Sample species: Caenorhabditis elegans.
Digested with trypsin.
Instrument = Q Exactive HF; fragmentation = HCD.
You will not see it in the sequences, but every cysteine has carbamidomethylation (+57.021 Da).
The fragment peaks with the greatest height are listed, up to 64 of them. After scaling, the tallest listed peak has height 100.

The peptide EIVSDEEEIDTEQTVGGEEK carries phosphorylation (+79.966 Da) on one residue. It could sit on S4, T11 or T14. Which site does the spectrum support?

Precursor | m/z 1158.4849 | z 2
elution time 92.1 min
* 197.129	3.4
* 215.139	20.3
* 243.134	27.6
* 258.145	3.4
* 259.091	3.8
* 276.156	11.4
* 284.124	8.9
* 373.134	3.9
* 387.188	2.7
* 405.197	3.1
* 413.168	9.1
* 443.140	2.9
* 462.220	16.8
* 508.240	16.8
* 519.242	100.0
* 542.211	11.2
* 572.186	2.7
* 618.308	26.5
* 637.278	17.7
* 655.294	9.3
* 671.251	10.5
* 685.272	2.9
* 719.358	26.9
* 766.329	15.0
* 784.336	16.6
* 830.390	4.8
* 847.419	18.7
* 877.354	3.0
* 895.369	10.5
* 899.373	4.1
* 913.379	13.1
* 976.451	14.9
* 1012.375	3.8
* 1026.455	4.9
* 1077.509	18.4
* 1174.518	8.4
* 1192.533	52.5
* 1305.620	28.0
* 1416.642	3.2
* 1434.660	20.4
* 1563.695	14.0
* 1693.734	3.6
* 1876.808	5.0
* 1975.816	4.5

The ion evidence from y11+ at 1192.533, y12+ at 1305.620 and y13+ at 1434.660 matches a modified S4 and not a modification on T11. Looking at y7+ at 719.358, y11+ at 1192.533 and y12+ at 1305.620, the match is with S4, not with T14. It sits on S4: EIVS(ph)DEEEIDTEQTVGGEEK.

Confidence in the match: 99%
Fragment assignments:
m/z 215.139: a2+
m/z 243.134: b2+
m/z 258.145: y2-H2O+
m/z 259.091: EE internal
m/z 276.156: y2+
m/z 373.134: GGEE internal
m/z 387.188: y3-H2O+
m/z 405.197: y3+
m/z 462.220: y4+
m/z 519.242: y5+
m/z 618.308: y6+
m/z 655.294: b6-H3PO4+
m/z 719.358: y7+
m/z 784.336: b7-H3PO4+
m/z 830.390: y8-NH3+
m/z 847.419: y8+
m/z 913.379: b8-H3PO4+
m/z 976.451: y9+
m/z 1026.455: b9-H3PO4+
m/z 1077.509: y10+
m/z 1174.518: y11-H2O+
m/z 1192.533: y11+
m/z 1305.620: y12+
m/z 1416.642: y13-H2O+
m/z 1434.660: y13+
m/z 1563.695: y14+
m/z 1876.808: y17-H3PO4+